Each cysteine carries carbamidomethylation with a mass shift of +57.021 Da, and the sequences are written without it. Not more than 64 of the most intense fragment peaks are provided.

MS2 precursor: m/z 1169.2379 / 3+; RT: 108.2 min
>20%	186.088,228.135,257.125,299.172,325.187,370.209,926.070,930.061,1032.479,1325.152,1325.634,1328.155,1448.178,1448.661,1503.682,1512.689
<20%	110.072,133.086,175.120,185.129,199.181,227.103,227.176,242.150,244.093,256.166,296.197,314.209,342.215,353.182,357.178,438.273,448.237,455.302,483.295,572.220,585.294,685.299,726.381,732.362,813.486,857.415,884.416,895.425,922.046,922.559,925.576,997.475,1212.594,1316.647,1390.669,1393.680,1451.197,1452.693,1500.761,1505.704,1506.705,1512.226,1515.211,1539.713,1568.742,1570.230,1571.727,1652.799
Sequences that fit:
1. INAAIQDMPESEEIAQLLSGSYIHYFHCLR [0.99]
Mods: only the fixed ones | Formula: C155H237N41O48S2 | Bond coverage: 16 of 29 | From protein: CDK5 regulatory subunit-associated protein 3 (CDK5RAP3, Q96JB5) | Location: 41-70 | Protein's organism: Homo sapiens | Stretches of unproven order: I1-N2, P9-L17, G20-I23, C28-L29
Peak assignments: immonium H (110.07), y(1) (175.12), internal AI (185.13), internal NA (186.09), internal LL-28 (199.18), internal PE (227.10), internal LL (227.18), b(2) (228.14), internal IQ (242.15), internal QD (244.09), internal AAI (256.17), internal NAA (257.13), internal LLS-18 (296.20), b(3) (299.17), internal LLS (314.21), a(4) (342.22), b(4)-17 (353.18), internal IQD (357.18), b(4) (370.21), y(3) (448.24), a(5) (455.30), b(5) (483.30), internal PESEE (572.22), y(4) (585.29), b(7) (726.38), y(5) (732.36), b(8) (857.42), y(6) (895.43), y(7) (1032.48), y(22)-17^2 (1316.65), y(22)^2 (1325.15), y(23)^2 (1390.67), y(24)^2 (1448.18), y(11) (1452.69), y(25)-17^2 (1503.68), y(25)^2 (1512.23), y(12) (1539.71), y(26)^2 (1568.74), y(13) (1652.80)

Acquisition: Organism(s): Homo sapiens. Sample details: material: cultured cells; method: SILAC triplex (light, medium, heavy), Q Exactive HCD DDA; mixed cell types: embryonic stem cells, embryonic stem cell-derived MSC, bone marrow-derived MSC; extract: nuclear protein fraction; fraction: 3. Peptides were generated by digestion with trypsin. Acquired with HCD fragmentation.